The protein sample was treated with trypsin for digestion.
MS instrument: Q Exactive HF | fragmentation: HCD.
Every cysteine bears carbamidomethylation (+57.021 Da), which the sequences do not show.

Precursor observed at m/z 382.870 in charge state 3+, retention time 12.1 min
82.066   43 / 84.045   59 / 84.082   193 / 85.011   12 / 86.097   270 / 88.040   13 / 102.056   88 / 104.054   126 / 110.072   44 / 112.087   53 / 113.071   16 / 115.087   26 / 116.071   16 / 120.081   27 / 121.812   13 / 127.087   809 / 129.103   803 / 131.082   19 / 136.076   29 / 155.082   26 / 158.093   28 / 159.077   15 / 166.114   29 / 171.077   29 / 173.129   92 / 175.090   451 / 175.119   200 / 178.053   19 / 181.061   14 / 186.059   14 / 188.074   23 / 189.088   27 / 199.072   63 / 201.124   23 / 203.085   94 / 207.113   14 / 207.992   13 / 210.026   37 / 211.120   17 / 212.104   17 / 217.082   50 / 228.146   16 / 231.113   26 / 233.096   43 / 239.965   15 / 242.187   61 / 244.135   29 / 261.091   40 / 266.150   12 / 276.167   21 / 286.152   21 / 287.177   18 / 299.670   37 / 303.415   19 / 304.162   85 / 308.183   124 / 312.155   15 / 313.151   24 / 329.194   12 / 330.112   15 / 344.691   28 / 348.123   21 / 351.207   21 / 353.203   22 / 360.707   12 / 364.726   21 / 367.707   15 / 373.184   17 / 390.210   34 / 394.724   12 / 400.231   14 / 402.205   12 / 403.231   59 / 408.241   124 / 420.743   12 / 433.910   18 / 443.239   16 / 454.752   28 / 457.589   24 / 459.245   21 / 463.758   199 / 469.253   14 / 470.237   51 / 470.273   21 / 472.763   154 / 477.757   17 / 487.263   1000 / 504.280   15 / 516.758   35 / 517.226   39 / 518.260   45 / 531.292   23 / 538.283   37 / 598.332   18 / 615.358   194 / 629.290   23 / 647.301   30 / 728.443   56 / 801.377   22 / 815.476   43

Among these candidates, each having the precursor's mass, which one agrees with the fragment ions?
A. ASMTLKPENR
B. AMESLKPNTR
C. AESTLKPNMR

B. Matched b and y ions stand at 3 for A, 14 for B and 2 for C.

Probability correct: 99%
Identified fragments:
y4	487.26
a2	175.09
imm(L/I)	86.10
y1	175.12
y8-H2O++	463.76
y5	615.36
imm(K-NH3)	84.08
y8++	472.76
imm(M)	104.05
y7++	408.24
y5++	308.18
b2	203.09
int SL-CO	173.13
imm(E)	102.06
int ES-H2O	199.07
int LK	242.19
imm(E-H2O)	84.05
y6	728.44
imm(R-NH3)	112.09
y4-NH3	470.24
int ES	217.08
y7	815.48
int ME-CO	233.10
int ME	261.09
y9++	538.28
y5-NH3++	299.67
y3	390.21
y4++	244.14
y1-NH3	158.09
int ES-CO	189.09
int PNT	313.15
int SL	201.12
y2	276.17
y6++	364.73
int MES	348.12
y5-NH3	598.33
int PN	212.10
y3-NH3	373.18
int MES-H2O	330.11
y4-H2O	469.25